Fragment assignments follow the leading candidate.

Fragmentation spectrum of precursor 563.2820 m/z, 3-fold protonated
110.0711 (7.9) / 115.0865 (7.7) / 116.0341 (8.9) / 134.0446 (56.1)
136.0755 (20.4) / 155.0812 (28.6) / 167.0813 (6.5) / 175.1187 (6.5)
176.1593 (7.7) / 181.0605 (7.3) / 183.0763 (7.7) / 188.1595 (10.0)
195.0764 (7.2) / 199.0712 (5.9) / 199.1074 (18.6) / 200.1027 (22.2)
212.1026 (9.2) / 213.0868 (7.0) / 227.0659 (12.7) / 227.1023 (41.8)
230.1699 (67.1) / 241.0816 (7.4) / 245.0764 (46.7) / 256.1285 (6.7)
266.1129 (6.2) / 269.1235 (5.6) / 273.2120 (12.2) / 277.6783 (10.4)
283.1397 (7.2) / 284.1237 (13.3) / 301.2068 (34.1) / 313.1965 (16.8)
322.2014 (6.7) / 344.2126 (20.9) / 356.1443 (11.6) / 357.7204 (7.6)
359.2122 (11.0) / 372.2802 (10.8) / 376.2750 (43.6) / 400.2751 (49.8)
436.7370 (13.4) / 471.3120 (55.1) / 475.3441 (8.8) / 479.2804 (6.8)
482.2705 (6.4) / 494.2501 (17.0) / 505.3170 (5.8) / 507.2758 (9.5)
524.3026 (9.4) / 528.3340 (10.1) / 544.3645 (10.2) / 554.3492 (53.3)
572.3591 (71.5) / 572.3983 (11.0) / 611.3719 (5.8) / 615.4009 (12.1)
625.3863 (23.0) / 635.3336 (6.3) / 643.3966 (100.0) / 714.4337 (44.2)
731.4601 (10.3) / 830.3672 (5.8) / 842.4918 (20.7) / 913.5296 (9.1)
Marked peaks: 134.0446 is y1 | 301.2068 is b1 | 400.2751 is b2 | 471.3120 is b3 | 572.3591 is b4 | 643.3966 is b5 | 714.4337 is b6 | 842.4918 is b7 | 913.5296 is b8 | 116.0341 is y1-H2O | 245.0764 is y2-H2O | 554.3492 is b4-H2O | 625.3863 is b5-H2O | 273.2120 is a1 | 372.2802 is a2 | 544.3645 is a4 | 615.4009 is a5 | 155.0812 is int(GP) | 199.1074 is int(PE-CO) | 200.1027 is int(AQ) | 227.1023 is int(PE) | 256.1285 is int(TGP) | 266.1129 is int(GPE-H2O) | 284.1237 is int(GPE) | 356.1443 is int(PEE) | 230.1699 is tag ion
Plausible peptides:
- (+229.16)-AVATAAQAQTGPEED (0.99)
Mods: a TMT 6/10/11-plex tag on the N-terminus
Elemental formula: C67[13C]4H115N18[15N]O28
Theoretical neutral mass: 1686.8263 Da
Error: -1.3 ppm
Share of listed intensity explained: 68%
Backbone bonds with an ion: 9 of 14
Protein: Treacle protein (TCOF1, Q13428)
Protein positions: 853-867
Precursor neutral mass: 1686.824 Da
Residues whose order the peaks leave open: Q9-E14

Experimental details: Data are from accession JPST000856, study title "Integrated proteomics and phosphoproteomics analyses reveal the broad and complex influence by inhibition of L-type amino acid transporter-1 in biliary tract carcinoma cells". Sampled organism(s): Homo sapiens. Conditions of this sample: strain: KKU-213; material: biliary tract cancer cells; extract: IMAC phosphopeptide enrichment. Digestion enzyme: trypsin. Spectra from Q Exactive.